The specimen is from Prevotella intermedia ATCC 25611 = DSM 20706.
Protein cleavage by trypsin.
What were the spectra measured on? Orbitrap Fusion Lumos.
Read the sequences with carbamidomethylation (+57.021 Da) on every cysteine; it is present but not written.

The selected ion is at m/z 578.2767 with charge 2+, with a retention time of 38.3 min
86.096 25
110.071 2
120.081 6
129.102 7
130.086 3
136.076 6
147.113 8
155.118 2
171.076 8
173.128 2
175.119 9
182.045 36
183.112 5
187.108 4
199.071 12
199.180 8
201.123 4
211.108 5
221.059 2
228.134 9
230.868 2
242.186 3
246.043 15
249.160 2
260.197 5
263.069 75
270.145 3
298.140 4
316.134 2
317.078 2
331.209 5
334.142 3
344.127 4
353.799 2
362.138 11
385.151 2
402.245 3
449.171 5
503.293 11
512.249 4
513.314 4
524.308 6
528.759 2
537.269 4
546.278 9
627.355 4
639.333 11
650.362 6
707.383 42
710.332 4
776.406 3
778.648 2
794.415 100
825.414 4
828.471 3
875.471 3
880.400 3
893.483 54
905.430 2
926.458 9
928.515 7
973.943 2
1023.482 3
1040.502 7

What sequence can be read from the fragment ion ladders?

The precursor ion (m/z 578.2767, charge 2+) has a neutral mass of 1154.539 Da.

Beginning at water plus a proton (19.018), read the y ions from the C-terminus:
y1 175.119: +156.101 = R
y 331.209: +156.090 = possibly R, or G + V
y 402.245: +71.036 = A
y 503.293: +101.048 = T
y 650.362: +147.069 = F
y 707.383: +57.021 = G
y 794.415: +87.032 = S
y 893.483: +99.068 = V
Going from the last y ion to the whole peptide (MH+): 262.06 = possibly D + M(+15.99), or M + M

Reading from the N-terminal end, the b series starts at a proton (1.007):
b2 263.069: +262.062 = possibly D + M(+15.99), or M + M
b3 362.138: +99.069 = V
b4 449.171: +87.033 = S

Result: {262.062}VSGFTA{156.090}R, incomplete where a mass is shown.

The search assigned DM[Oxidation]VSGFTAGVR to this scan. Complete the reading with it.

262.062 Da is DM[Oxidation], whose residues add up to 262.062.
156.090 Da is GV, whose residues add up to 156.090.
Peptide mass: 1154.539 Da (calculated).

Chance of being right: 99%
Explained peaks: y1+ = 175.119 | y3+ = 331.209 | y4+ = 402.245 | y5+ = 503.293 | y6+ = 650.362 | y7+ = 707.383 | y8+ = 794.415 | y9+ = 893.483 | b2+ = 263.069 | b3+ = 362.138 | b4+ = 449.171 | y8-H2O+ = 776.406 | y9-H2O+ = 875.471 | y10-NH3++ = 512.249 | b2-CH4SO+ = 199.071 | b3-CH4SO+ = 298.140 | b3-H2O+ = 344.127 | a3+ = 334.142 | p-CH4SO++ = 546.278 | internal VS = 187.108 | immonium F = 120.081
Looks chimeric with: LNTWDTYLK [z=2] - y1+ = 147.113 | b2+ = 228.134 | y2+ = 260.197 | y4+ = 524.308 | y5+ = 639.333 | y6+ = 825.414 | y7+ = 926.458 | y8+ = 1040.502